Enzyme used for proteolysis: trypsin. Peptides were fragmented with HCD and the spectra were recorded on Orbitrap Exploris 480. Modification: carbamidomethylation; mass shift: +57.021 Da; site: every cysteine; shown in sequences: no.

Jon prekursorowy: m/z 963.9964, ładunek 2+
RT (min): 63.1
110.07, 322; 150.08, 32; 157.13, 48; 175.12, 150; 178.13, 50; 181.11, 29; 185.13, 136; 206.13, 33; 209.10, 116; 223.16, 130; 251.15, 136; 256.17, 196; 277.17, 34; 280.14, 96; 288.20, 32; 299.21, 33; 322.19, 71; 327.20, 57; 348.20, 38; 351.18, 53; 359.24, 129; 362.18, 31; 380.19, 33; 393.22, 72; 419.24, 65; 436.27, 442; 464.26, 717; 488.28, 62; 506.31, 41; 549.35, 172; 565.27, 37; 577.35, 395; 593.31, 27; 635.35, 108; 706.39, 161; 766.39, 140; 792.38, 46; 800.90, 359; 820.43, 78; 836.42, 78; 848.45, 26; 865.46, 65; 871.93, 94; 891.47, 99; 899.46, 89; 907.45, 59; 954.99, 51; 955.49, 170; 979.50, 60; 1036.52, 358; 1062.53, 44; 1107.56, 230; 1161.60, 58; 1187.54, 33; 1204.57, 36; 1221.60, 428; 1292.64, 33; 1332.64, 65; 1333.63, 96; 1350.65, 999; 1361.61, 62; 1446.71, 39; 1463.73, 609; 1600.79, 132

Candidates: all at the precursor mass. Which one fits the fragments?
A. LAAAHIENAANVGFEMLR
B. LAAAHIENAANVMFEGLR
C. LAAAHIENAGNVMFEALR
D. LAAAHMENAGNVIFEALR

Candidate C. Totals of matched b and y ions: 21 for A, 20 for B, 29 for C and 16 for D.

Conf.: firm
Annotated peaks: 110.07: imm H | 157.13: a2 | 175.12: y1 | 181.11: int(AH-CO) | 185.13: b2 | 209.10: int(AH) | 223.16: int(HI-CO) | 251.15: int(HI) | 256.17: b3 | 280.14: int(AAH) | 288.20: y2 | 299.21: a4 | 322.19: int(AHI) | 327.20: b4 | 351.18: int(AAAH) | 359.24: y3 | 362.18: int(HIE-H2O) | 380.19: int(HIE) | 393.22: int(AAHI) | 436.27: a5 | 464.26: b5 | 488.28: y4 | 549.35: a6 | 577.35: b6 | 635.35: y5 | 706.39: b7 | 766.39: y6 | 792.38: y14-NH3²⁺ | 800.90: y14²⁺ | 820.43: b8 | 836.42: y15²⁺ | 865.46: y7 | 871.93: y16²⁺ | 891.47: b9 | 907.45: y17²⁺ | 954.99: prec-H2O²⁺ | 955.49: prec-NH3²⁺ | 979.50: y8 | 1036.52: y9 | 1062.53: b11 | 1107.56: y10 | 1161.60: b12 | 1204.57: y11-NH3 | 1221.60: y11 | 1292.64: b13 | 1332.64: y12-H2O | 1333.63: y12-NH3 | 1350.65: y12 | 1446.71: y13-NH3 | 1463.73: y13 | 1600.79: y14